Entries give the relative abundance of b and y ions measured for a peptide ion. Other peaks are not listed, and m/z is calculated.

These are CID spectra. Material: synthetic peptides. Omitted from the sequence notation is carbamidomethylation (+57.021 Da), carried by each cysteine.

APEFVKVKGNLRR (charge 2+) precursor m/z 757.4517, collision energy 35
298.140[60] b3
331.220[10] y2
421.770[20] y7++
444.304[20] y3
445.208[160] b4
485.817[90] y8++
535.351[70] y9++
544.277[200] b5
558.347[30] y4
592.345[40] b11++
608.885[1000] y10++
615.369[190] y5
670.396[170] b12++
672.372[110] b6
673.407[430] y11++
721.933[230] y12++
743.464[160] y6
771.440[210] b7
842.532[130] y7
899.535[80] b8
956.556[40] b9
970.627[140] y8
1069.695[50] y9
1070.599[40] b10
1183.683[70] b11
1216.764[20] y10
1339.784[730] b12

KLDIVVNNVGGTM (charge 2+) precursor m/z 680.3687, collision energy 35
242.186[20] b2
251.106[70] y2
308.127[40] y3
357.213[70] b3
365.149[90] y4
448.764[10] b8++
464.217[160] y5
470.297[410] b4
498.298[60] b9++
526.809[150] b10++
555.319[50] b11++
569.366[960] b5
578.260[230] y6
605.843[1000] b12++
668.434[660] b6
692.303[460] y7
782.477[250] b7
791.372[860] y8
890.440[520] y9
896.520[200] b8
995.588[980] b9
1003.524[60] y10
1052.610[300] b10
1109.631[240] b11
1118.551[60] y11
1210.679[110] b12

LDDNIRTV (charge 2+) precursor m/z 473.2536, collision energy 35
219.134[210] y2
229.118[400] b2
344.145[160] b3
359.198[20] y6++
364.190[30] b6++
375.235[990] y3
414.714[270] b7++
416.712[20] y7++
458.188[140] b4
488.319[290] y4
571.272[230] b5
602.362[240] y5
717.389[1000] y6
727.373[260] b6
828.421[80] b7
832.416[280] y7

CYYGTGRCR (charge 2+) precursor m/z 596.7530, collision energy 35
175.119[143] y1
274.640[71] y4++
324.101[1000] b2
325.164[214] y5++
335.150[357] y2
353.674[214] y6++
435.206[714] y7++
487.165[1000] b3
491.251[143] y3
509.697[143] b8++
516.738[214] y8++
544.186[143] b4
548.272[643] y4
645.234[143] b5
649.320[143] y5
706.341[500] y6
858.356[428] b7
869.405[286] y7
1018.387[428] b8